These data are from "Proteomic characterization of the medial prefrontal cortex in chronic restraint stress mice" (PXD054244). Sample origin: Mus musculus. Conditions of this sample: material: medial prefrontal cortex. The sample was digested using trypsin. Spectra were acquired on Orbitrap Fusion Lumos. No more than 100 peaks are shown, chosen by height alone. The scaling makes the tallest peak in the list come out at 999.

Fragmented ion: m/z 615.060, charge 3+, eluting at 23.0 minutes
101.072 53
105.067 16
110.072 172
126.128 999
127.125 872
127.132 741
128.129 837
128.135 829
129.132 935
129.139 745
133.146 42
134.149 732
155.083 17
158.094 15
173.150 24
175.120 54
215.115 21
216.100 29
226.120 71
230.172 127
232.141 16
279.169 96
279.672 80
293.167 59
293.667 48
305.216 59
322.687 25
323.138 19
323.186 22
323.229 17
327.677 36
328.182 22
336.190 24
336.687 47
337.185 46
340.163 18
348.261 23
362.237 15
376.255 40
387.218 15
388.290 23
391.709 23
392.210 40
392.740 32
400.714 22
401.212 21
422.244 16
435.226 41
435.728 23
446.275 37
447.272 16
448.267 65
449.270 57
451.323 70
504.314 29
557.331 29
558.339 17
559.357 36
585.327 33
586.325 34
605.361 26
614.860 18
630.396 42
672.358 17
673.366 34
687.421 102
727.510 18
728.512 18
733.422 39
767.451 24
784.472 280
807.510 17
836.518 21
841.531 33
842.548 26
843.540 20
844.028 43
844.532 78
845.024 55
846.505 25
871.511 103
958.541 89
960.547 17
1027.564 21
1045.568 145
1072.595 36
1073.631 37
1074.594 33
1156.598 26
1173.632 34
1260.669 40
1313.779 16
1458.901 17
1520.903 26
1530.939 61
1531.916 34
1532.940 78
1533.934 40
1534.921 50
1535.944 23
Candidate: [TMTpro]-AQTQLNK[TMTpro]K[TMTpro]
Conf.: very likely
Elemental formula: C63[13C]21H146N16[15N]6O22
Calculated monoisotopic mass: 1842.1509 Da
Bonds covered: 7 of 7
Protein: DNA topoisomerase 2-beta (Top2b, Q64511)
Protein positions: 428-435
Taxon: Mus musculus
Neutral mass: 1842.158 Da
Peak assignments: imm. Q = 101.072, reporter = 126.128, reporter = 127.125, reporter = 127.132, reporter = 128.129, reporter = 128.135, reporter = 129.132, reporter = 129.139, reporter = 133.146, reporter = 134.149, cleaved tag = 305.216, a1 = 348.261, b1 = 376.255, y1 = 451.323, b2 = 504.314, b3 = 605.361, b4 = 733.422, b5 = 846.505, b6 = 960.547
Likely also present: [TMTpro]-GSHSQSSSPGALTLGR (3+, m/z 616.00): y1 = 175.120, y2 = 232.141, y4 = 446.275, b2 = 449.270, y5 = 559.357, y6 = 630.396, b4 = 673.366, y7 = 687.421, y8 = 784.472, y9 = 871.511, y10 = 958.541, y11 = 1045.568, y12 = 1173.632, y13 = 1260.669